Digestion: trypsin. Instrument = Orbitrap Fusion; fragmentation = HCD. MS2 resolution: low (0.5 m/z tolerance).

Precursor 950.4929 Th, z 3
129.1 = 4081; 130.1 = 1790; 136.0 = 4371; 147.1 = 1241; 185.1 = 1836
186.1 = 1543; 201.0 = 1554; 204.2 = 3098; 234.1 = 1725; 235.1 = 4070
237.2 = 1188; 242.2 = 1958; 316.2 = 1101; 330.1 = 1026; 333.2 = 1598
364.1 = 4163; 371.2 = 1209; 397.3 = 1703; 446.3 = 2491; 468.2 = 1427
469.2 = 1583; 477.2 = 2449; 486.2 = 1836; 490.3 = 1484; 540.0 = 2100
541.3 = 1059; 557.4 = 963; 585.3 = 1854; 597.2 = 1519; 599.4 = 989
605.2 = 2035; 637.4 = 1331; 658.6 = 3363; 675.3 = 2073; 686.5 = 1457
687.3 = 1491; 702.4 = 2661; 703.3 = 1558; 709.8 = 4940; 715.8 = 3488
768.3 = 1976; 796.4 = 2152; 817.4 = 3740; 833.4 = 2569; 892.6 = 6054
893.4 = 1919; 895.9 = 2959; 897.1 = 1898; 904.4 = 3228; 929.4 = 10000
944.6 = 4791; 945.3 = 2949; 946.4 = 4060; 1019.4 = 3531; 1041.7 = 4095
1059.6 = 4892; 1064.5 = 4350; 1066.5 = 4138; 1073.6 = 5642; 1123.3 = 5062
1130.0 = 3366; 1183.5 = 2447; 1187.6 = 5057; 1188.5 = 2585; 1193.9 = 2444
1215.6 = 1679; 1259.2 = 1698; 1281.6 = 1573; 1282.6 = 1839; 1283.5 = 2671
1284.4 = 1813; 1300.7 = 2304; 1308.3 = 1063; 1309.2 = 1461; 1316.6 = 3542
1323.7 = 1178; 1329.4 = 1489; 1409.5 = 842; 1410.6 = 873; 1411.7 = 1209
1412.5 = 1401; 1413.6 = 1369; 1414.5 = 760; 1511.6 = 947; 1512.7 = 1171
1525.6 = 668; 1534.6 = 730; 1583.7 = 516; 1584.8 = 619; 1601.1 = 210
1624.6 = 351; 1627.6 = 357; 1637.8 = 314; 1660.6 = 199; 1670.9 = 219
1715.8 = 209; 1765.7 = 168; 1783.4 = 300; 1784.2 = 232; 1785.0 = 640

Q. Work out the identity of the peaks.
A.
147.1	y1+ +K
204.2	y2+ +G
333.2	y3+ +E
446.3	y4+ +L
675.3	y6+ +TQ
817.4	y8+ +AA
946.4	y9+ +E
1059.6	y10+ +L
1187.6	y11+ +Q
658.6	y12++ +K
892.6	y16++
1041.7	y19++ +GKI
1123.3	y20++ +Y
1308.3	y23++ +ELQ
235.1	b2+ +M[+15.9949]S
364.1	b3+ +E
477.2	b4+ +L
605.2	b5+ +Q
768.3	b6+ +Y
1066.5	b9+ +GKI
1534.6	b13+
702.4	b18+++
1259.2	b22++
1323.7	b23++ +E
129.1	y1-H2O+
316.2	y3-NH3+
929.4	y9-NH3+
944.6	precursor-H2O+++
136.0	imm(Y)
1188.5	y11+ isotope

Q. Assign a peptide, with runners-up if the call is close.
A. M[+15.9949]SELQYGKIPELEKQLEAATQLEGK
Confidence in the match: secure